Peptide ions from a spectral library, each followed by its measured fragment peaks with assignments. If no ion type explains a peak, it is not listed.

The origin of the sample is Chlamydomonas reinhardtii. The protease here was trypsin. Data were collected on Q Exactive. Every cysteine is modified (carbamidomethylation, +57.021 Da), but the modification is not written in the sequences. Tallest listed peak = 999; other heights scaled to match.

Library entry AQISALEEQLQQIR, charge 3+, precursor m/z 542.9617
313.186 138 b3
382.209 198 b4-H2O
416.267 140 y3
471.259 280 b5
526.308 82 y4-H2O
527.287 159 y4-NH3
578.827 241 y9 2+
584.331 124 b6
648.842 203 y11-H2O 2+
657.393 999 y5
713.381 149 b7
785.459 143 y6
897.483 140 y7-NH3
914.490 138 y7
952.466 35 b9-H2O
1026.517 35 y8-NH3
1043.546 226 y8
1211.622 168 b11
Confidence in the match: 99%

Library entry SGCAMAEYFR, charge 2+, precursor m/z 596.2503
305.097 206 b3
376.132 92 b4
468.224 32 y3-NH3
485.244 89 y3
552.736 124 y9 2+
587.748 202 precursor-NH3 2+
614.294 431 y4
685.327 655 y5
816.368 999 y6
887.410 326 y7
Confidence in the match: 99%